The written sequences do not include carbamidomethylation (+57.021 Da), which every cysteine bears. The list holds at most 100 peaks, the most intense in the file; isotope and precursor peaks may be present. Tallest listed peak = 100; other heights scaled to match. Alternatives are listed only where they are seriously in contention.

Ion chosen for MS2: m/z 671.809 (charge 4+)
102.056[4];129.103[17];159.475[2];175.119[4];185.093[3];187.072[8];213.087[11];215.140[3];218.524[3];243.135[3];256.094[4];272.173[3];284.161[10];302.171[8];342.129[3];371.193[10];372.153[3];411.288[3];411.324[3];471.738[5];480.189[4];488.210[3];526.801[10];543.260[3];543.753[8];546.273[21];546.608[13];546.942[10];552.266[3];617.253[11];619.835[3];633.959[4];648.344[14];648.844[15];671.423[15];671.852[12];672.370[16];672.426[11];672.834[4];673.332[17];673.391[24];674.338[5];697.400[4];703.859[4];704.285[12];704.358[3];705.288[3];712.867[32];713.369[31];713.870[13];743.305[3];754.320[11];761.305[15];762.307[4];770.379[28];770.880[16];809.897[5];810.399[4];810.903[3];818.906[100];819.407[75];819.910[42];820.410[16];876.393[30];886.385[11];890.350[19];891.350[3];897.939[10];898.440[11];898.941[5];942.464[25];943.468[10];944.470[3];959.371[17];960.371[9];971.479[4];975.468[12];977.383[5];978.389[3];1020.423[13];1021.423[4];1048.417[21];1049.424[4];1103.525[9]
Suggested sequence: RESDESGESAPDEGGEGARAPQSIPR, confident, 99%
PTMs: none | Molecular formula: C106H170N36O46 | Matched intensity: 69% | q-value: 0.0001 | Taxon: Homo sapiens | Precursor neutral mass: 2683.207 Da
Peak annotations: 102.06 Imm-E, 175.12 y1, 185.09 int. PD-CO, 187.07 int. GE, 213.09 int. PD, 272.17 y2, 342.13 int. PDE, 372.15 b7-H2O++, 480.19 b9-H2O++, 488.21 b4, 526.80 y10++, 546.27 y16+++, 546.61 y16+++ isotope, 546.94 y16+++ 2nd isotope, 617.25 b5, 619.84 y12++, 648.34 y13++, 648.84 y13++ isotope, 697.40 y6, 703.86 y14-H2O++, 704.29 b6, 704.36 y14-H2O++ isotope, 705.29 b6 isotope, 712.87 y14++, 713.37 y14++ isotope, 713.87 y14++ 2nd isotope, 761.31 b7, 762.31 b7 isotope, 770.38 y15++, 770.88 y15++ isotope, 809.90 y16-H2O++, 810.40 y16-H2O++ isotope, 810.90 y16-H2O++ 2nd isotope, 818.91 y16++, 819.41 y16++ isotope, 819.91 y16++ 2nd isotope, 820.41 y16++ 3rd isotope, 890.35 b8, 891.35 b8 isotope, 897.94 y18++, 898.44 y18++ isotope, 898.94 y18++ 2nd isotope, 959.37 b9-H2O, 960.37 b9-H2O isotope, 977.38 b9, 978.39 b9 isotope, 1020.42 a10, 1021.42 a10 isotope, 1048.42 b10, 1049.42 b10 isotope

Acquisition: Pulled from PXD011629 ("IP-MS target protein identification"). Conditions of this sample: material: SDS-PAGE gel band of immunoprecipitate; treatment: immunoprecipitation with monoclonal antibody; extract: antibody pull-down, in-gel digest. Proteolysis: trypsin. Spectra were acquired by HCD fragmentation.